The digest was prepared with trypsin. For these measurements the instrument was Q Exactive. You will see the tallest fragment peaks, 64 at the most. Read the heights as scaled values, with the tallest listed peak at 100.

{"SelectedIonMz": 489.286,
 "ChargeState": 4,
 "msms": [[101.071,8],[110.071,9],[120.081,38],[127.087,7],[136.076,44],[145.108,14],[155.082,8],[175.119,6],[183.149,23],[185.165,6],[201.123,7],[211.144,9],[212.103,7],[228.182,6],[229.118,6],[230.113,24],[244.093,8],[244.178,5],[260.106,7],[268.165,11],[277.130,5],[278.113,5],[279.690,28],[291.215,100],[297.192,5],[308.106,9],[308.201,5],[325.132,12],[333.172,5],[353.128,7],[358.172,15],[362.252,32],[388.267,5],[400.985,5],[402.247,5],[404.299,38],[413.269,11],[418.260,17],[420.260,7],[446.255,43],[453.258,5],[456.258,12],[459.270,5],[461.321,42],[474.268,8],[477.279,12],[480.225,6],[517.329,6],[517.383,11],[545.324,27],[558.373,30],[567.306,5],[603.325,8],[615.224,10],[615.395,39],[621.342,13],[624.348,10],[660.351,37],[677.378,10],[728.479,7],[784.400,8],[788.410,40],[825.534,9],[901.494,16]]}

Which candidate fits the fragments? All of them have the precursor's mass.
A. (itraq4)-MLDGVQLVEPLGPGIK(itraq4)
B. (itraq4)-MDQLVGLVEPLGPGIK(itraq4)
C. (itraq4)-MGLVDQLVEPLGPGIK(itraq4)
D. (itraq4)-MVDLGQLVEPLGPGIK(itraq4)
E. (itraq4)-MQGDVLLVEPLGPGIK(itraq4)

C = (itraq4)-MGLVDQLVEPLGPGIK(itraq4). Matched b and y ion counts: 13 for A, 12 for B, 16 for C, 14 for D and 12 for E.

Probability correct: 0.99
Labelled peaks: 291.215 [y1+] | 446.255 [b3+] | 461.321 [y3+] | 788.410 [b6+] | 615.395 [y5+] | 404.299 [y2+] | 660.351 [b5+] | 558.373 [y4+] | 279.690 [y4++] | 545.324 [b4+] | 183.149 [internal-PL-CO] | 418.260 [a3+] | 901.494 [b7+] | 145.108 [whole tag] | 268.165 [internal-PLG] | 413.269 [y7++] | 825.534 [y7+] | 211.144 [internal-PL] | 244.093 [internal-DQ] | 155.082 [internal-GP] | 101.071 [imm. Q] | 127.087 [internal-GP-CO] | 728.479 [y6+] | 212.103 [internal-GPG] | 201.123 [internal-VE-CO] | 517.329 [a4+] | 229.118 [internal-VE] | 333.172 [b2+] | 308.201 [y5++]